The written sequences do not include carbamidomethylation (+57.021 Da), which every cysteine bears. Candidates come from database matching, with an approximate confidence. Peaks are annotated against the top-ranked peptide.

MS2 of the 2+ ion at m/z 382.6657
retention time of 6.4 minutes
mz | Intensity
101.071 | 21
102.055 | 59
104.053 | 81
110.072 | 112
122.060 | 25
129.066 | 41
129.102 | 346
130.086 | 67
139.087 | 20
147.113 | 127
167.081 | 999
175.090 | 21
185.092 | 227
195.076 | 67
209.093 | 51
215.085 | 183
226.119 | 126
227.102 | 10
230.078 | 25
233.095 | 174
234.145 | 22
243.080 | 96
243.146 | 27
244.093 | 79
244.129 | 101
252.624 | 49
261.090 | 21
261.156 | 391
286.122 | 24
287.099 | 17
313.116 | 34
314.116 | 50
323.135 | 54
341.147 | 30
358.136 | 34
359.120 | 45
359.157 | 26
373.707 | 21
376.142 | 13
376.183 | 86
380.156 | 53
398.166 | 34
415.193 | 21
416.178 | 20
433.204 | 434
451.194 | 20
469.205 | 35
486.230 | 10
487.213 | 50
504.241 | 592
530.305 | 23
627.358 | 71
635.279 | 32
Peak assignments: 147.113 (y1 +K), 261.156 (y2 +N), 376.183 (y3 +D), 433.204 (y4 +G), 504.241 (y5 +A), 252.624 (y5^2), 635.279 (y6 +M), 261.090 (b2 +EM), 129.102 (y1-H2O), 130.086 (y1-NH3), 243.146 (y2-H2O), 244.129 (y2-NH3), 359.157 (y3-NH3), 415.193 (y4-H2O), 416.178 (y4-NH3), 486.230 (y5-H2O), 487.213 (y5-NH3), 243.080 (b2-H2O), 314.116 (b3-H2O), 102.055 (a1), 233.095 (a2), 101.071 (internal AG-CO), 129.066 (internal AG), 230.078 (internal DN), 244.093 (internal AGD), 287.099 (internal GDN), 358.136 (internal AGDN), 104.053 (imm. M)
Top candidate: EMAGDNK, 0.99
PTMs: none
Formula: C29H49N9O13S
Monoisotopic mass: 763.3171 Da
Mass error: -0.3 ppm
Explained intensity: 57%
Bonds covered: 6 of 6
Species: Homo sapiens

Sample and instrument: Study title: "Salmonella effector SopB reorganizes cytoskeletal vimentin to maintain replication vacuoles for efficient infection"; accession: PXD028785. Organism of origin: Homo sapiens. Proteins were cut into peptides with trypsin. The mass spectrometer used was Q Exactive HF, with HCD as the fragmentation method.